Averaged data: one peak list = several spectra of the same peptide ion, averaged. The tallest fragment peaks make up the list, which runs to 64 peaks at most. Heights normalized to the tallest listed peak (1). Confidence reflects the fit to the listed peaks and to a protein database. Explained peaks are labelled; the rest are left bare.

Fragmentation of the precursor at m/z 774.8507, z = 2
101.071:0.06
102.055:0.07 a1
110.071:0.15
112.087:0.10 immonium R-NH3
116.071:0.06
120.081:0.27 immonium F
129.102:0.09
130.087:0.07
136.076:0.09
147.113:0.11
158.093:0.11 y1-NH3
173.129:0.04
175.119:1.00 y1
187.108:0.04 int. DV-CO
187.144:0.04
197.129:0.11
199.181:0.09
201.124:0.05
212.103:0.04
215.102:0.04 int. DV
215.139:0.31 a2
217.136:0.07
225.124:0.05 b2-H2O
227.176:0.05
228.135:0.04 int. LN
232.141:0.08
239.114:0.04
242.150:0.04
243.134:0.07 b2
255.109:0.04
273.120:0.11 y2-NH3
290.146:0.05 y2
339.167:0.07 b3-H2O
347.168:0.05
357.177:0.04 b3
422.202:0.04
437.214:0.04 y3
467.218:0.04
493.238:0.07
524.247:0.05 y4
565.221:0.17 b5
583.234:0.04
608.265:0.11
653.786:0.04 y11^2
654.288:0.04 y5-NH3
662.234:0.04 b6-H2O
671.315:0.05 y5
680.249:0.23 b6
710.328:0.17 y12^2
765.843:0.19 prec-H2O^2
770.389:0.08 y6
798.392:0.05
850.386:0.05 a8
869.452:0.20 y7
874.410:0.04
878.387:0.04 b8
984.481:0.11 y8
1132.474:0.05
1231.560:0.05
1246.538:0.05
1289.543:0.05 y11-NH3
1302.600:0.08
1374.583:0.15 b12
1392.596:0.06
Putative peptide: ELNADDVVFSFDR + a sodium ion in place of a proton (+21.982 Da) (site open)
Certainty: 99%
From protein: Dipeptide-binding protein (dppA, P23847)
Taxon: Escherichia coli

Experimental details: Taxon: Escherichia coli. The fragments were produced by HCD.